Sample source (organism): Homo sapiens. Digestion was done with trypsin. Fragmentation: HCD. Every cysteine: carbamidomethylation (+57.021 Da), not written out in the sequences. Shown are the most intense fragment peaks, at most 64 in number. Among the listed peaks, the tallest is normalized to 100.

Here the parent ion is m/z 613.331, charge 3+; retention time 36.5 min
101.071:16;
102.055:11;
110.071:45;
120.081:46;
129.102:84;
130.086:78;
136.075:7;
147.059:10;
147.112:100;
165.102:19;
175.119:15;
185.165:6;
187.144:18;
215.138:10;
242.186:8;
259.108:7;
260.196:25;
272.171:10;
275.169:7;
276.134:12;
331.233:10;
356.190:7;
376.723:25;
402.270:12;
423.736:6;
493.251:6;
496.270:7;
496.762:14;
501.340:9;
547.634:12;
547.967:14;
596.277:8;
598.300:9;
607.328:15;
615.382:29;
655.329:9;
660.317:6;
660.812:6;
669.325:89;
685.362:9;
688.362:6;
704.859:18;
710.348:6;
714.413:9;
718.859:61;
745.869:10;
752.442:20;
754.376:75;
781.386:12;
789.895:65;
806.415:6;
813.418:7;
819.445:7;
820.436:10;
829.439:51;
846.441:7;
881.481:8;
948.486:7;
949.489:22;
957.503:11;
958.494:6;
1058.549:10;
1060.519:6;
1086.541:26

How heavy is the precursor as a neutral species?
The calculation (m/z − 1.00728) × 3 returns 1836.971 Da.

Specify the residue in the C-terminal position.
K, that is, lysine.

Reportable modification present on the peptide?
Negative.

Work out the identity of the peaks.
147.112 y1 +K | 260.196 y2 +L | 331.233 y3 +A | 402.270 y4 +A | 501.340 y5 +V | 615.382 y6 +N | 752.442 y7 +H | 376.723 y7^2 | 881.481 y8 +E | 215.138 b2 +TL | 714.413 b6 | 829.439 b7 +D | 957.503 b8 +Q | 1086.541 b9 +E | 669.325 b11^2 +HN | 718.859 b12^2 +V | 754.376 b13^2 +A | 789.895 b14^2 +A | 846.441 b15^2 +L | 129.102 y1-H2O | 130.086 y1-NH3 | 242.186 y2-H2O | 496.270 y9-H2O^2 | 496.762 y9-NH3^2 | 660.317 b11-H2O^2 | 660.812 b11-NH3^2 | 710.348 b12-NH3^2 | 745.869 b13-NH3^2 | 781.386 b14-NH3^2 | 187.144 a2 | 1058.549 a9 | 607.328 p-H2O^3 | 356.190 internal-NVAA | 101.071 Imm-Q | 102.055 Imm-E | 110.071 Imm-H

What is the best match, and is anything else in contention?
TLREITDQEHNVAALK (confidence 99%)